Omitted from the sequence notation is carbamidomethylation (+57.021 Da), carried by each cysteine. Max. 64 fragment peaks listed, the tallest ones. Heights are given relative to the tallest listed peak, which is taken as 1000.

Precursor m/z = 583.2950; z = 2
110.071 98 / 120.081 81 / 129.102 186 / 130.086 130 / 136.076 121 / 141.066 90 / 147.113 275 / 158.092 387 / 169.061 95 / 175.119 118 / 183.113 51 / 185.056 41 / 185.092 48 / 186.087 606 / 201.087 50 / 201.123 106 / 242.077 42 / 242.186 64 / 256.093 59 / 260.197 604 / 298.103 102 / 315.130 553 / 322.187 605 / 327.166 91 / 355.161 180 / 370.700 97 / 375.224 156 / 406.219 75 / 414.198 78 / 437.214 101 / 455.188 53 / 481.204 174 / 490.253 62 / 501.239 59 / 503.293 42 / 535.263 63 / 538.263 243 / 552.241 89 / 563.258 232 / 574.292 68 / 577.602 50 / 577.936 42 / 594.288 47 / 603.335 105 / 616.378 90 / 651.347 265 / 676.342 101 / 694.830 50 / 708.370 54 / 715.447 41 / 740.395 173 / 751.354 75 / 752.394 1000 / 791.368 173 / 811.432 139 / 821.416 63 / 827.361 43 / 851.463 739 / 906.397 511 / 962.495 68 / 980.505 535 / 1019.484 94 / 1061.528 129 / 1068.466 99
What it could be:
1. NAEVTLTDFR (confidence 0.99)
PTMs: none
Error: -1.8 ppm
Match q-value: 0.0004
Matched peaks: [(120.081, "imm F"), (158.092, "a2"), (169.061, "b2-NH3"), (175.119, "y1"), (183.113, "internal VT-H2O"), (186.087, "b2"), (201.087, "internal AE"), (201.123, "internal VT"), (298.103, "b3-NH3"), (315.130, "b3"), (322.187, "y2"), (414.198, "b4"), (437.214, "y3"), (538.263, "y4"), (574.292, "precursor-H2O²⁺"), (651.347, "y5"), (752.394, "y6"), (851.463, "y7"), (962.495, "y8-H2O"), (980.505, "y8")]

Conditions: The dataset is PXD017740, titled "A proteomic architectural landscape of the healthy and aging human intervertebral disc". Organism of origin: Homo sapiens. Digestion was done with trypsin. Acquisition: HCD on Orbitrap Fusion Lumos.